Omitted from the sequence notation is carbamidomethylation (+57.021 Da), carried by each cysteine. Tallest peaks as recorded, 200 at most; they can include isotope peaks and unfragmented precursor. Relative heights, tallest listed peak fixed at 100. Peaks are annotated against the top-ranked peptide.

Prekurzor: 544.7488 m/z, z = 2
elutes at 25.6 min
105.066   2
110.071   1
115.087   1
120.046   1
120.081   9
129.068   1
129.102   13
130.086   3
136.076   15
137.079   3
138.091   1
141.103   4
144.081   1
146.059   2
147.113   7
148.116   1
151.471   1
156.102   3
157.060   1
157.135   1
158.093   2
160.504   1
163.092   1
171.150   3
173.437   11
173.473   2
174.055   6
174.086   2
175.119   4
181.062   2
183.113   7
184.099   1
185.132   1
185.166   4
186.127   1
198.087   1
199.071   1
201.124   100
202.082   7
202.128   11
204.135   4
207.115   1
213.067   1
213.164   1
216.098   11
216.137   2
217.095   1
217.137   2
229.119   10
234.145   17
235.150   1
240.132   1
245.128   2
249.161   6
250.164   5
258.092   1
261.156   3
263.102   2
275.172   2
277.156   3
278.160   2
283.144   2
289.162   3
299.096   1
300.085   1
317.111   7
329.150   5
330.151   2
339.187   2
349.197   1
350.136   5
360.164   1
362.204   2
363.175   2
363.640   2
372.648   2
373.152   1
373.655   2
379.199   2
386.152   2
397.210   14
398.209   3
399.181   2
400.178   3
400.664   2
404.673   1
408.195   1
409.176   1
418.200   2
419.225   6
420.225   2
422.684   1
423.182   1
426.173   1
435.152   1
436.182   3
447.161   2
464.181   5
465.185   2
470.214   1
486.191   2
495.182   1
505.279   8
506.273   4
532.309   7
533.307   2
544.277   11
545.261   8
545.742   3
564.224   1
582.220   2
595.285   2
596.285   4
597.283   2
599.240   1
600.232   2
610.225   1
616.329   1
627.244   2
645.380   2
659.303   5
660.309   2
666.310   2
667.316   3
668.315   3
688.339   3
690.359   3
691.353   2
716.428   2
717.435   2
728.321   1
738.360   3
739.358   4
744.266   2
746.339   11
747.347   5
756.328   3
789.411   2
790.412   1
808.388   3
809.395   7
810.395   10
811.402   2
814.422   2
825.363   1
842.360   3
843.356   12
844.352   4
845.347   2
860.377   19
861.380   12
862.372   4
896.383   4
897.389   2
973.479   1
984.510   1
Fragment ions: {"147.11": "y1", "234.15": "y2", "397.21": "y3", "659.30": "y5", "746.34": "y6", "860.38": "y7", "973.48": "y8", "229.12": "b2", "129.10": "y1-H2O", "130.09": "y1-NH3", "216.14": "y2-H2O", "379.20": "y3-H2O", "728.32": "y6-H2O", "842.36": "y7-H2O", "843.36": "y7-NH3", "201.12": "a2", "174.09": "int. NS-CO", "202.08": "int. NS", "263.10": "int. DF", "317.11": "int. NSD", "350.14": "int. SDF", "464.18": "int. NSDF", "120.08": "imm(F)", "136.08": "imm(Y)", "137.08": "imm(Y)+i", "148.12": "y1+i", "202.13": "a2+i", "235.15": "y2+i", "398.21": "y3+i", "465.19": "int. NSDF+i", "660.31": "y5+i", "747.35": "y6+i", "861.38": "y7+i"}
Rank 1: DLNSDFYSK
Reliability: 0.99
Chemical formula: C48H69N11O18; Monoisotopic mass: 1087.4822 Da; Explained intensity: 49%; Backbone bonds with an ion: 7 of 8; From protein: Efflux ABC transporter, permease protein (HMPREF0397_0848, D5RCB3); Organism: Fusobacterium nucleatum; Observed mass: 1087.483 Da; Stretches of unproven order: D5-F6

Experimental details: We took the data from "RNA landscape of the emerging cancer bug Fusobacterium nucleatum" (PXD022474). Sample from Fusobacterium nucleatum subsp. nucleatum ATCC 23726. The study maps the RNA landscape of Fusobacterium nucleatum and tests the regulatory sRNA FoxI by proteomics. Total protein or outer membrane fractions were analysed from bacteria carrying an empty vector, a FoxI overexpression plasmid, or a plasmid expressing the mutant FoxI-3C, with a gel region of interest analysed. Recorded for this sample: strain: ATCC 23726. The proteins were cleaved with trypsin. Fragmentation by HCD; spectra measured on Orbitrap Fusion.